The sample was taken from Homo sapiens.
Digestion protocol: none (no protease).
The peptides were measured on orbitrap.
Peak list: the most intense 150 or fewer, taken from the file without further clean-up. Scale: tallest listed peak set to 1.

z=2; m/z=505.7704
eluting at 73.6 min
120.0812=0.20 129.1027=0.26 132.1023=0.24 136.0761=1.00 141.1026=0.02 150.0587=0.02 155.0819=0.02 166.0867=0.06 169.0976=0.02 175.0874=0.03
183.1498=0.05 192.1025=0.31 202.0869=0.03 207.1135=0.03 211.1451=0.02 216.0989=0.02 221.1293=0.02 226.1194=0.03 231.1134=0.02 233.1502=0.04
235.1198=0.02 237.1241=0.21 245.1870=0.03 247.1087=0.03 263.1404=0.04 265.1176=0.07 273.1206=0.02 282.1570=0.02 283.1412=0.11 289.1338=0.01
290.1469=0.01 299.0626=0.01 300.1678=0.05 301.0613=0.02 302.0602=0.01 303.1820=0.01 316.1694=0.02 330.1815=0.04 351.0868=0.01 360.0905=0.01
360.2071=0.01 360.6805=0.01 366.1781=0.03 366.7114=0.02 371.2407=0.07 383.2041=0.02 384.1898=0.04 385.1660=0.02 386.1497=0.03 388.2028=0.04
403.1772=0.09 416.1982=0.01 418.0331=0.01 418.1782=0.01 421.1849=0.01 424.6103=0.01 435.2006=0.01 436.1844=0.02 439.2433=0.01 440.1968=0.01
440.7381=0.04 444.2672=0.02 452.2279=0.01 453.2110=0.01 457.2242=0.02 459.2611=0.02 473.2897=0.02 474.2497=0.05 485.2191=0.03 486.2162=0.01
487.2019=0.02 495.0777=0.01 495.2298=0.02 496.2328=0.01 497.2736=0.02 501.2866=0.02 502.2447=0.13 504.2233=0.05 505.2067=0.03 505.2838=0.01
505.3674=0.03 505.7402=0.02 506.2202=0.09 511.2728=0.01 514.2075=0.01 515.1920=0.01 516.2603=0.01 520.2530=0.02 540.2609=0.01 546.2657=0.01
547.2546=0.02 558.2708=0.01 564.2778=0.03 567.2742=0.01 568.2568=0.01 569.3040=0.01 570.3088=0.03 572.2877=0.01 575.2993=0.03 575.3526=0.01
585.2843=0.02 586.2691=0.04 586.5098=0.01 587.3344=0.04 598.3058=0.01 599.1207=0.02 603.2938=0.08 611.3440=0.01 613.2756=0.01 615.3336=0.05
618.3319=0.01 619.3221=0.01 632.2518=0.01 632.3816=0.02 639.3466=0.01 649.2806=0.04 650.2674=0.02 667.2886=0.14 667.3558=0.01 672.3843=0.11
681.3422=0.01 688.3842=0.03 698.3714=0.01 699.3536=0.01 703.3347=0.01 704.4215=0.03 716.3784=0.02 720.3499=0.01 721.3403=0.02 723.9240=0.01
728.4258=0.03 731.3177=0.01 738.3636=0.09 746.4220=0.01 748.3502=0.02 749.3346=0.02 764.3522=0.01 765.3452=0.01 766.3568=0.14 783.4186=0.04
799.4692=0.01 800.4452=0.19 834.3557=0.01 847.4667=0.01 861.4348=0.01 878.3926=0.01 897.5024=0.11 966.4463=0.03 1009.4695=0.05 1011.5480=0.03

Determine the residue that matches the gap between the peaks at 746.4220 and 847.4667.
That is a gap of 101.0447, so it matches threonine (T) (residue mass 101.0477).

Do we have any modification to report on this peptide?
Nope.

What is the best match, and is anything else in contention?
YTNGKCVIL, very high, 99%

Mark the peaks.
132.1023 = y_1, 245.1870 = y_2, 575.3526 = y_5, 632.3816 = y_6, 746.4220 = y_7, 847.4667 = y_8, 265.1176 = b_2, 436.1844 = b_4, 564.2778 = b_5, 667.2886 = b_6, 766.3568 = b_7, 247.1087 = b_2-H2O, 418.1782 = b_4-H2O, 546.2657 = b_5-H2O, 547.2546 = b_5-NH3, 649.2806 = b_6-H2O, 650.2674 = b_6-NH3, 748.3502 = b_7-H2O, 749.3346 = b_7-NH3, 861.4348 = b_8-H2O, 237.1241 = a_2, 738.3636 = a_7, 273.1206 = int. TNG, 289.1338 = int. GKC, 300.1678 = int. NGK, 316.1694 = int. CVI, 388.2028 = int. GKCV, 403.1772 = int. NGKC, 444.2672 = int. KCVI, 136.0761 = imm Y

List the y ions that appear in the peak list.
y1, y2, y5, y6, y7 and y8.

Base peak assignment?
The ion at m/z 136.0761 is imm Y, corresponding to the immonium ion of tyrosine.